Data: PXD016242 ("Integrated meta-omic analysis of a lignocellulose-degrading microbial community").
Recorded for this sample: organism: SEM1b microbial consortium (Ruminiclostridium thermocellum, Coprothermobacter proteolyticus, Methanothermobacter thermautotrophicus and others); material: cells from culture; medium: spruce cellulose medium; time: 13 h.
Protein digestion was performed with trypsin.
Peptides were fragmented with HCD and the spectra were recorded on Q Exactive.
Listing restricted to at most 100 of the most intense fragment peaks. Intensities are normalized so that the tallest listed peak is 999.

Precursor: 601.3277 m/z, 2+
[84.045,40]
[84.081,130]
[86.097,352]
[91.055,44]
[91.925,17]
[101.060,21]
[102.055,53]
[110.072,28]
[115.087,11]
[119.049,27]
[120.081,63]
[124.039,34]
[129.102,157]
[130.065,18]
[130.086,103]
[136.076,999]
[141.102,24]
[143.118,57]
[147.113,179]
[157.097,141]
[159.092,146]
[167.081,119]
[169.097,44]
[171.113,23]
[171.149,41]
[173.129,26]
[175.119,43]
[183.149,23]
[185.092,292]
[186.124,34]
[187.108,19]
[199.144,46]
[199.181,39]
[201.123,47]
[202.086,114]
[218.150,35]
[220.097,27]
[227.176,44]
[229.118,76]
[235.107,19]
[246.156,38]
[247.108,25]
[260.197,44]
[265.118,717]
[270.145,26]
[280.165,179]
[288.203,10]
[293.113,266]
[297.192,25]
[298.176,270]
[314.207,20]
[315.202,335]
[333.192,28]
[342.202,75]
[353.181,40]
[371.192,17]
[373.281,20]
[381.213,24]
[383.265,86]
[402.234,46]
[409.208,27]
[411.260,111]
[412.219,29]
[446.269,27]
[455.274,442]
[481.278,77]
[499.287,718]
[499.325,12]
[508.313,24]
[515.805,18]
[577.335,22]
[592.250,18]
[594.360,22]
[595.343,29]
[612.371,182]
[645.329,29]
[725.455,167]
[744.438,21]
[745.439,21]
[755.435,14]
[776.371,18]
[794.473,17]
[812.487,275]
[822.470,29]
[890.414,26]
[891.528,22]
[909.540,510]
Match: YEPSLLPSPAK
Probability correct: 99%
PTMs: none
Monoisotopic mass: 1200.6390 Da
Intensity explained: 80%
Backbone bonds with an ion: 9 of 10
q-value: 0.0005
Source protein: Binding-protein-dependent transport systems inner membrane component (Cthe_2803, A3DJ73)
Order not fixed by the main ion series: Y1-E2
Peak assignments:
136.076: immonium Y
499.287: y(5)
265.118: a(2)
909.540: y(9)
455.274: y(9)²⁺
86.097: immonium L/I
315.202: y(3)
185.092: int PS
812.487: y(8)
298.176: y(3)-NH3
293.113: b(2)
612.371: y(6)
147.113: y(1)
725.455: y(7)
129.102: y(1)-H2O
157.097: int PS-CO
84.081: immonium K-NH3
167.081: int PS-H2O
411.260: int PSLL
130.086: y(1)-NH3
481.278: y(5)-H2O
102.055: immonium E
201.123: y(2)-NH3
402.234: y(4)
227.176: int LL
169.097: int PA
84.045: immonium E-H2O
353.181: int PSPA
199.181: int LL-CO
218.150: y(2)
595.343: y(6)-NH3
446.269: y(9)-H2O²⁺
297.192: y(3)-H2O
141.102: int PA-CO
508.313: int PSLLP
594.360: y(6)-H2O
891.528: y(9)-H2O
314.207: int SLL
794.473: y(8)-H2O